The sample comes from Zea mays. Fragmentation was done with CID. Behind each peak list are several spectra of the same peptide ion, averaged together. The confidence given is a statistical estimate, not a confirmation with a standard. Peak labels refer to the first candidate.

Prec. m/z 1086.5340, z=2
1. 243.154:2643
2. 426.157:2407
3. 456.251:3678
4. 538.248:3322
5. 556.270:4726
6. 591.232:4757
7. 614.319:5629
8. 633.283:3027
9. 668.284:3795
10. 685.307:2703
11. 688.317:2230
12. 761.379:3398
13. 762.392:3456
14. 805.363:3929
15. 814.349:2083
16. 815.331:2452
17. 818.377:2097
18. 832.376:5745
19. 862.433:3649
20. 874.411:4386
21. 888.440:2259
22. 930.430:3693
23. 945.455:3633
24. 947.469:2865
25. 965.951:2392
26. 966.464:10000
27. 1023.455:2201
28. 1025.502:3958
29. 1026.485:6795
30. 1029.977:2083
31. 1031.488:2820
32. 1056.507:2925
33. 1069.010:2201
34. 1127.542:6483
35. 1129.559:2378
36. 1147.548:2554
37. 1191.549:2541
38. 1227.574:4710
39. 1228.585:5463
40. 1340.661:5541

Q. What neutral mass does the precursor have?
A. Neutral mass: 2171.053 Da; formula: (m/z − 1.00728) × 2.

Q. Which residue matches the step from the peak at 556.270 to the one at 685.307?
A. The spacing of 129.037 matches glutamate (E), whose residue mass is 129.043.

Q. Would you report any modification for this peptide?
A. No, none.

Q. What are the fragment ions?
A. 456.251 is y4, 614.319 is y6, 761.379 is y7, 862.433 is y8, 1025.502 is y9, 1227.574 is y11, 1340.661 is y12, 930.430 is y17++, 965.951 is y18++, 1029.977 is y19++, 556.270 is b6, 685.307 is b7, 832.376 is b8, 945.455 is b9, 1147.548 is b11, 538.248 is b6-H2O, 668.284 is b7-NH3, 1228.585 is y11 isotope

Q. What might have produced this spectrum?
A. LQAGADEFITTYTFGTHTAK (near certain)

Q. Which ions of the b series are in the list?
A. b6, b7, b8, b9 and b11.

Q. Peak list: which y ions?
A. y4, y6, y7, y8, y9, y11, y12, y17, y18 and y19.